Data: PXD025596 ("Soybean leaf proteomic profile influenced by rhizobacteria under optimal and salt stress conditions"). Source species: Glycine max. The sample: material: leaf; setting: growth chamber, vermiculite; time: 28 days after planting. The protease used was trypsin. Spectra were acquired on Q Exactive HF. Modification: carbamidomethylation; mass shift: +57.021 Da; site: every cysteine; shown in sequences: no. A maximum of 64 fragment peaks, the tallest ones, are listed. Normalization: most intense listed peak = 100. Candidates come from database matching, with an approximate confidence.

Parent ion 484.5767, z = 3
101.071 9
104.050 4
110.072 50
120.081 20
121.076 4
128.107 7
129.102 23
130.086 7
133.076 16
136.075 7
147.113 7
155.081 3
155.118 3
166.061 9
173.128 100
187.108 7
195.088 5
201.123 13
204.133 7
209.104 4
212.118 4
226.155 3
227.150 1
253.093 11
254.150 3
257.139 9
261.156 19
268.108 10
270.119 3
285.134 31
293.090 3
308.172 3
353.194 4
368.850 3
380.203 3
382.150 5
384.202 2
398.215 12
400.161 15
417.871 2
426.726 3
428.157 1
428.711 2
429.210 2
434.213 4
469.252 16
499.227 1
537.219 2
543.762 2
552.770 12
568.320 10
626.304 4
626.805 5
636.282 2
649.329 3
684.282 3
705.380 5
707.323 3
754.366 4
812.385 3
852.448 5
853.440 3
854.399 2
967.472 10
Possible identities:
  TVFHDFHVAHGGK: high, 99%
Modified residues: none
Chemical formula: C67H94N20O17
Theoretical neutral mass: 1450.7106 Da
Bonds covered: 11 of 12
Precursor neutral mass: 1450.708 Da
Order not fixed by the main ion series: T1-V2
Explained peaks:
173.13  a2
110.07  imm H
285.13  int. FH
129.10  y1-H2O
120.08  imm F
261.16  y3
469.25  y5
400.16  int. FHD
201.12  b2
552.77  y10++
398.22  y4
253.09  int. HD
967.47  y9
568.32  y6
257.14  int. FH-CO
187.11  y2-NH3
147.11  y1
204.13  y2
130.09  y1-NH3
705.38  y7
852.45  y8
195.09  int. HG
626.81  y11++ M+1
353.19  y7++
626.30  y11++
209.10  int. AH
380.20  y4-H2O
308.17  int. HVA
368.85  y10+++
426.73  y8++
384.20  int. VFH
417.87  y11+++
537.22  int. HDFH
543.76  y10-H2O++
499.23  int. VFHD